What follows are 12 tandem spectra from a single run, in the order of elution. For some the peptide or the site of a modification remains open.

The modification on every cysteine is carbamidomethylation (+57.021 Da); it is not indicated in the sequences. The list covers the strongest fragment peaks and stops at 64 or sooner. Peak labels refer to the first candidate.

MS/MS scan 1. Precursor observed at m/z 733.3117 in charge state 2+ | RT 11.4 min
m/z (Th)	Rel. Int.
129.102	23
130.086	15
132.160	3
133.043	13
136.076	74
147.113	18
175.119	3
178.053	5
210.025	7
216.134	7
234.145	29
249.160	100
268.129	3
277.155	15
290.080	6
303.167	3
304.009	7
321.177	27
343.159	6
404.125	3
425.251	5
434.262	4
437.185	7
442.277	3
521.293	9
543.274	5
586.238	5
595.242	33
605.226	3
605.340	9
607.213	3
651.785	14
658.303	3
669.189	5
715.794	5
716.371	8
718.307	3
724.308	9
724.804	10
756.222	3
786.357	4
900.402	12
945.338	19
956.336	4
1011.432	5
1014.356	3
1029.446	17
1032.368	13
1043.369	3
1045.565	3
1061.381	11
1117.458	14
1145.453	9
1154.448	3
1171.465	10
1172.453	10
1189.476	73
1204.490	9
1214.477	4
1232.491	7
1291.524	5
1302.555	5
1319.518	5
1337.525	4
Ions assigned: no ion series assigned
ID: unidentified

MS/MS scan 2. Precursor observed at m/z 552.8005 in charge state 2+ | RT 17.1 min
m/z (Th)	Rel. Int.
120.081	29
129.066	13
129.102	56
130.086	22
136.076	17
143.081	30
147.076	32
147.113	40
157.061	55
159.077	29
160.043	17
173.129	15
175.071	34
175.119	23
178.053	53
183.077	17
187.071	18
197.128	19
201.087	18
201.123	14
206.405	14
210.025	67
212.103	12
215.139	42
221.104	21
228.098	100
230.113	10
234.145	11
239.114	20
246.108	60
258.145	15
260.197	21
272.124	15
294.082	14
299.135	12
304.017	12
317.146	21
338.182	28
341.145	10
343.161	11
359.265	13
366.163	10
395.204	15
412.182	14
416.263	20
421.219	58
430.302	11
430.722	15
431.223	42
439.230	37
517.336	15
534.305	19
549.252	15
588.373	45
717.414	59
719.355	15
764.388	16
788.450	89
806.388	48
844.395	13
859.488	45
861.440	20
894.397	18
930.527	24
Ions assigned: 129.102 y1-H2O | 130.086 y1-NH3 | 143.081 internal AA | 147.076 a2 | 147.113 y1 | 157.061 b2-H2O | 159.077 internal SA | 175.071 b2 | 183.077 internal AE-H2O | 201.087 internal AE | 212.103 internal SAA-H2O | 228.098 b3-H2O | 230.113 internal SAA | 246.108 b3 | 258.145 internal SAV | 260.197 y2 | 272.124 internal AAE | 299.135 b4-H2O | 317.146 b4 | 343.161 internal AAAE | 359.265 y3 | 430.302 y4 | 517.336 y5 | 588.373 y6 | 717.414 y7 | 788.450 y8 | 859.488 y9 | 930.527 y10
ID: SSAAAEASAVLK (99%)
Species: Homo sapiens

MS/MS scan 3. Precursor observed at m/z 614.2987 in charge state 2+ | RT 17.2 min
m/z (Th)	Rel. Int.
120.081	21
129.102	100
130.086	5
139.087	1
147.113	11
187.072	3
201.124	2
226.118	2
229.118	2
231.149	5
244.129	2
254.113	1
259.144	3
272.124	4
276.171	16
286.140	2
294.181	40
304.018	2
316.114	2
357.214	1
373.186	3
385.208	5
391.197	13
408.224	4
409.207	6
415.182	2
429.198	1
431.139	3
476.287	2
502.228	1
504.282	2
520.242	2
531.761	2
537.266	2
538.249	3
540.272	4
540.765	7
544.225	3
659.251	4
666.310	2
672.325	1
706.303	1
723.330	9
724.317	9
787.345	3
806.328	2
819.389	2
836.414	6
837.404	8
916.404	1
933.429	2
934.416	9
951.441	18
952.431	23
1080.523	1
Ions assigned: 120.081 imm F | 129.102 y1-H2O | 130.086 y1-NH3 | 147.113 y1 | 187.072 internal GE | 201.124 internal DL-CO | 229.118 internal DL | 244.129 internal KD | 259.144 b2-NH3 | 276.171 b2 | 286.140 internal DLG | 294.181 y2 | 316.114 internal GEE | 357.214 internal KDL | 373.186 b3-H2O | 391.197 b3 | 409.207 y3 | 415.182 internal DLGE | 429.198 internal LGEE | 431.139 internal GEEN[+0.9840] | 476.287 a4 | 504.282 b4 | 520.242 y4-H2O | 531.761 y9-H2O++ | 538.249 y4 | 540.765 y9++ | 706.303 y6-H2O | 724.317 y6 | 819.389 b7 | 837.404 y7 | 916.404 b8-H2O | 934.416 b8 | 952.431 y8 | 1080.523 y9
ID: FKDLGEEN[+0.9840]FK (99%)
Species: Homo sapiens

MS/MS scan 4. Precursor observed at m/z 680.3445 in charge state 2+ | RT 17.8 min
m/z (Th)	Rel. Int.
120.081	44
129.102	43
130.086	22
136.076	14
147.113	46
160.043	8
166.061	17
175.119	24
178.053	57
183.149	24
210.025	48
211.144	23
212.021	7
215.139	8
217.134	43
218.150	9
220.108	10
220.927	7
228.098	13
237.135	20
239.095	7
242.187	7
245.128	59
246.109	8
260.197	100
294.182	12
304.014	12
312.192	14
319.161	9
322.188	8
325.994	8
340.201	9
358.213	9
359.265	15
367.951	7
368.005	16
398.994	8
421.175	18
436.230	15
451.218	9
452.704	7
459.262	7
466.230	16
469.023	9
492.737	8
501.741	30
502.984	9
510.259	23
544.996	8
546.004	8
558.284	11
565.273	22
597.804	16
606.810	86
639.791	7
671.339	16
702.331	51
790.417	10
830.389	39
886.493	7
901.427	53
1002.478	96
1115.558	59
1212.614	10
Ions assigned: 120.081 imm F | 175.119 y1 | 183.149 internal PL-CO | 211.144 internal PL | 215.139 internal LT | 217.134 a2 | 245.128 b2 | 294.182 internal PLT-H2O | 312.192 internal PLT | 322.188 y2 | 340.201 b3-H2O | 358.213 b3 | 436.230 y3 | 451.218 y7++ | 459.262 b4 | 492.737 y8-H2O++ | 501.741 y8++ | 558.284 y9++ | 565.273 y4 | 597.804 y10-H2O++ | 606.810 y10++ | 671.339 prec-H2O++ | 702.331 y5 | 830.389 y6 | 901.427 y7 | 1002.478 y8 | 1115.558 y9 | 1212.614 y10
ID: FPLTAQHENFR (99%)
Species: Homo sapiens

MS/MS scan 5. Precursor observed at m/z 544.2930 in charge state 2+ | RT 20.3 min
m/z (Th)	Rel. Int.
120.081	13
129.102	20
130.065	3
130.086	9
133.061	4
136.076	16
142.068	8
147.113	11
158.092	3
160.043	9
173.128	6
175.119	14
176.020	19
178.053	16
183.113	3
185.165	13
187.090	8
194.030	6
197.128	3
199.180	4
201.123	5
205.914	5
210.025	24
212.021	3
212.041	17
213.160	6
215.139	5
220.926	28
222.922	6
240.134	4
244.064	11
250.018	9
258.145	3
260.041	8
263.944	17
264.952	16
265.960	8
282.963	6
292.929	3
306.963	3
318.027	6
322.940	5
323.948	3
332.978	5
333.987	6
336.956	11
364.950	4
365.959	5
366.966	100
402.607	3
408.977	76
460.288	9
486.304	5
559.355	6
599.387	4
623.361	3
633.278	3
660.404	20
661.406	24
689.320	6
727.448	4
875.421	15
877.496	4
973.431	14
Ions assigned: 158.092 y1-NH3 | 175.119 y1 | 185.165 a2 | 213.160 b2 | 689.320 y6 | 875.421 y8
ID: VLSVNGDLDR (40%)

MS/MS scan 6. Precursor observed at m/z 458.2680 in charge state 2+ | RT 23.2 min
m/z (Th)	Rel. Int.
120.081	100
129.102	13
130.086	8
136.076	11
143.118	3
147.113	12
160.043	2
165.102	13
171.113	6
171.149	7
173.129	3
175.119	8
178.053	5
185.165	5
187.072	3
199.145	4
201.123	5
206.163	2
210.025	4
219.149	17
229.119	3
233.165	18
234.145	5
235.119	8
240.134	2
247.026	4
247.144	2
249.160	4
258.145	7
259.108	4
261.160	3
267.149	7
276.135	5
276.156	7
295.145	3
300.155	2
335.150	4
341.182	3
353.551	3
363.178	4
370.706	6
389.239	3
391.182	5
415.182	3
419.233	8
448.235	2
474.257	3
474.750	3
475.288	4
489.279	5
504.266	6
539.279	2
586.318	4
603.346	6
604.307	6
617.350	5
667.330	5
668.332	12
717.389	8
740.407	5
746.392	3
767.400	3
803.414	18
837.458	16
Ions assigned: 171.149 a2 | 175.119 y1 | 199.145 b2 | 489.279 y5 | 604.307 y6 | 717.389 y7
ID: VVIDLGGSR (70%)

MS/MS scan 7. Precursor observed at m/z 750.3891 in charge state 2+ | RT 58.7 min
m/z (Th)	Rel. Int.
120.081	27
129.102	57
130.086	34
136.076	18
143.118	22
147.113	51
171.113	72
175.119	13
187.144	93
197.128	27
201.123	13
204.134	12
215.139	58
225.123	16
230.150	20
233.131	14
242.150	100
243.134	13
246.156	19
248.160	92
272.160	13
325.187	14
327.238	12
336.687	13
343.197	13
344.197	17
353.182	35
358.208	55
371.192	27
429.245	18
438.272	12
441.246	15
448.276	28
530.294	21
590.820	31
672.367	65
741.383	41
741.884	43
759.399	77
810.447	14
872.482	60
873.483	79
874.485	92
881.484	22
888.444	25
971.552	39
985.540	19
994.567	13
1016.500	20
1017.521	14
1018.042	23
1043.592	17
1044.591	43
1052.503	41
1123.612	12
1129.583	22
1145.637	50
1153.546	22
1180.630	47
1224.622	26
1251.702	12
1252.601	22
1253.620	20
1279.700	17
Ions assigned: 120.081 imm F | 129.102 y1-H2O | 130.086 y1-NH3 | 147.113 y1 | 215.139 a2 | 225.123 b2-H2O | 230.150 y2-H2O | 243.134 b2 | 248.160 y2 | 343.197 a3 | 353.182 b3-H2O | 371.192 b3 | 448.276 y4 | 741.383 prec-H2O++ | 741.884 prec-H2O++ M+1 | 888.444 y8 | 1016.500 y9 | 1052.503 b9 | 1129.583 y10 | 1153.546 b10
ID: ELQLQGFVDTVTK, carrying a sodium ion in place of a proton (+21.982 Da) at an undetermined site (90%)
Species: Homo sapiens

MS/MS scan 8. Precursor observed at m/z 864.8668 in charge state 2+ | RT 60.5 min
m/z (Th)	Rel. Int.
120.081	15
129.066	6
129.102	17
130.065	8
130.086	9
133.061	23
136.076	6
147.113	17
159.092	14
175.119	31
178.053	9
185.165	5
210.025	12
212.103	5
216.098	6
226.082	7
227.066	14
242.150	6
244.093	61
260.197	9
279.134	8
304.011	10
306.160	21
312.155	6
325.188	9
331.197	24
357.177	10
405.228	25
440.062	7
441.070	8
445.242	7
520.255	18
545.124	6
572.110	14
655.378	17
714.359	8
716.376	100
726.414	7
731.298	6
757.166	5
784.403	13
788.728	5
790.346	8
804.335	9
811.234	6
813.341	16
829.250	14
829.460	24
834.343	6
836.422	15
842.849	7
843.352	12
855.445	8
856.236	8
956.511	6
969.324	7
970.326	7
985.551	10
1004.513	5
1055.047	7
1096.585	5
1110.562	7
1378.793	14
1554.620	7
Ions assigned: 129.066 b2 | 175.119 y1 | 306.160 y2 | 312.155 internal PVD | 405.228 y3 | 440.062 b4 | 520.255 y4 | 716.376 y6 | 829.460 y7
ID: GAEEMETVIPVDVMR + an iron(III) ion in place of three protons (+52.911 Da) (site open) (90%)
Species: Homo sapiens

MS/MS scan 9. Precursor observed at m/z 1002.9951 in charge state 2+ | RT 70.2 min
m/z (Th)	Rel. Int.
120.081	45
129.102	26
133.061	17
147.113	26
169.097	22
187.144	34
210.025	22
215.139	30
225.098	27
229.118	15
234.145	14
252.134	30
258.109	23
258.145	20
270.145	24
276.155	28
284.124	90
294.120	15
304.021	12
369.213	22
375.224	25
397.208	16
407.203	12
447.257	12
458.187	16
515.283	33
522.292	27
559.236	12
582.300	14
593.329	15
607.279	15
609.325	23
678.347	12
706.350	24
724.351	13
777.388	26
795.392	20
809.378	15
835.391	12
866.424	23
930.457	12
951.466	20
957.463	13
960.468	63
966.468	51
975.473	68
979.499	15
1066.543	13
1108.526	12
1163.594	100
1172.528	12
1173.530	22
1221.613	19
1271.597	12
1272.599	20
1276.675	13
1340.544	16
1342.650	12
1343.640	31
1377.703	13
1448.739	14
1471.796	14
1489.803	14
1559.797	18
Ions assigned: 120.081 imm F | 129.102 y1-H2O | 147.113 y1 | 458.187 b5 | 809.378 y8 | 866.424 y18-H2O++ | 1108.526 y11 | 1221.613 y12 | 1377.703 y14 | 1448.739 y15
ID: TPGSDVAGVIEAVGDNASAFK (90%)
Species: Homo sapiens

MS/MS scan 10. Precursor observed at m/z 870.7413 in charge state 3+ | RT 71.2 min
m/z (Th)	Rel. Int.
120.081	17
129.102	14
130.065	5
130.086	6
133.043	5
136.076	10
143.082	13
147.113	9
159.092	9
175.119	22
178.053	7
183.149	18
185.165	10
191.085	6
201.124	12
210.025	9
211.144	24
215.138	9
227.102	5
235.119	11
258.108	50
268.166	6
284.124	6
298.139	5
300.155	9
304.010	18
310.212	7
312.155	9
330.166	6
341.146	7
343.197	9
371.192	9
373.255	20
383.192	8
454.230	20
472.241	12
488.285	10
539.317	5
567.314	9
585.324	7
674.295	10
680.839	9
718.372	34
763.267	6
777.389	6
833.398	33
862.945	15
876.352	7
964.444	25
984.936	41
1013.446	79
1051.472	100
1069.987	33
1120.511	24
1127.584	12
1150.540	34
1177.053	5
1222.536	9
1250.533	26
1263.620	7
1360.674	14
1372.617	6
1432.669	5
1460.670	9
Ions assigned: 133.043 imm C(cam) | 143.082 b2 | 175.119 y1 | 183.149 internal PL-CO | 211.144 internal PL | 215.138 internal LT | 227.102 internal PE | 258.108 b3 | 268.166 internal LGP | 284.124 internal GPE | 298.139 internal PEA | 300.155 internal ADL | 310.212 internal PLV | 312.155 internal DLT-H2O | 330.166 internal DLT | 343.197 a4 | 371.192 b4 | 373.255 y3 | 454.230 b5-H2O | 472.241 b5 | 488.285 y4 | 567.314 b6-H2O | 585.324 b6 | 680.839 y12++ | 718.372 y6 | 833.398 y7 | 964.444 y8 | 984.936 y17++ | 1013.446 y18++ | 1051.472 y9 | 1069.987 y19++ | 1120.511 y20++ | 1150.540 y10 | 1177.053 y21++ | 1222.536 a12 | 1250.533 b12 | 1263.620 y11 | 1360.674 y12 | 1432.669 a14 | 1460.670 b14
ID: AADLTLGPEACEPLVSMDTEDVVR, carrying a sodium ion in place of a proton (+21.982 Da) at an undetermined site (90%)
Species: Homo sapiens

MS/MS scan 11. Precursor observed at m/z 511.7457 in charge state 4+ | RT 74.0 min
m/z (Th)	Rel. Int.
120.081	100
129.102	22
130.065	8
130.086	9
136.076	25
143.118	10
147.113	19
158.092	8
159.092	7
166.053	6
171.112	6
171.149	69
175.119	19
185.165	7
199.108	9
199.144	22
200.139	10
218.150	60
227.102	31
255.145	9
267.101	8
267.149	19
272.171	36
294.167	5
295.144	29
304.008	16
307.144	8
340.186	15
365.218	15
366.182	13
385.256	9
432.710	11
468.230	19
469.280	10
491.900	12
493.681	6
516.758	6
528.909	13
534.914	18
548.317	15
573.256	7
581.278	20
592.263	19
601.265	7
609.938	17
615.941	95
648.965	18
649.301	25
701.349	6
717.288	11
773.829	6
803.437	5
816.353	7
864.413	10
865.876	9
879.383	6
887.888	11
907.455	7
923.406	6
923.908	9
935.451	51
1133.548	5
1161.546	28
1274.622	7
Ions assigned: 120.081 imm F | 136.076 imm Y | 158.092 y1-NH3 | 159.092 imm W | 171.149 a2 | 175.119 y1 | 199.144 b2 | 255.145 y2-NH3 | 272.171 y2 | 385.256 y3 | 548.317 y4 | 803.437 y7 | 879.383 y15-NH3++ | 887.888 y15++ | 923.406 y16++ | 923.908 y16++ M+1
ID: VVAGDEWLFEGPGTYIPR with a potassium ion in place of a proton (+37.956 Da) (unlocalised) (40%)

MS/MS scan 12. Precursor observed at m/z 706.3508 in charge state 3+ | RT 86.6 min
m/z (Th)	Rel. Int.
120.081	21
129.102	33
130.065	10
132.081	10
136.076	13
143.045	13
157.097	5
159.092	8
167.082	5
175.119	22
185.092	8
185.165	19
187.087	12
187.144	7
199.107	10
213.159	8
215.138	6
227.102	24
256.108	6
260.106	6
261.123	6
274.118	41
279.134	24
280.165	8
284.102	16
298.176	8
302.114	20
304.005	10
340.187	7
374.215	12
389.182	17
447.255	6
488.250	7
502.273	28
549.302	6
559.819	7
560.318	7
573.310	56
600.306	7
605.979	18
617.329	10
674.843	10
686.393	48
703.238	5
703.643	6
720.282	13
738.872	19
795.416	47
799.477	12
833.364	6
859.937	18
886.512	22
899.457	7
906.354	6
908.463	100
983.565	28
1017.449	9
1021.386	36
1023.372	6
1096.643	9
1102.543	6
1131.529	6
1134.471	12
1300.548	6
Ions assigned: 157.097 internal PS-CO | 159.092 imm W | 167.082 internal PS-H2O | 175.119 y1 | 185.092 internal PS | 199.107 internal PE-CO | 227.102 internal PE | 274.118 a2 | 280.165 internal IPS-H2O | 284.102 b2-H2O | 298.176 internal IPS | 302.114 b2 | 340.187 internal PEL | 374.215 y3 | 502.273 y4 | 573.310 y5 | 605.979 y16+++ | 617.329 y11++ | 674.843 y12++ | 686.393 y6 | 720.282 internal PELQDD[+21.9819] | 738.872 y13++ | 795.416 y14++ | 799.477 y7 | 859.937 y15++ | 886.512 y8 | 899.457 y16-H2O++ | 908.463 y16++ | 983.565 y9 | 1021.386 b8 | 1096.643 y10 | 1134.471 b9 | 1300.548 b11-H2O
ID: DWPELQDDIPSILAQAQR and a sodium ion in place of a proton (+21.982 Da), position not fixed by the fragments (90%)
Species: Homo sapiens

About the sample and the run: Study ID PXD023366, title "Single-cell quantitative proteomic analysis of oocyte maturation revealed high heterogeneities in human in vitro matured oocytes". Source species: Homo sapiens. Single-cell label-free proteomics compared human oocytes at the germinal vesicle (immature) stage with metaphase II oocytes matured in vitro or in vivo, to describe protein changes during maturation and heterogeneity of in vitro matured oocytes. Several oocytes were often taken from the same donor. Conditions of this sample: material: oocyte (single cell); time: germinal vesicle stage; treatment: none (immature). Enzymatic digestion was performed using trypsin. MS/MS on Q Exactive HF, fragmentation by HCD.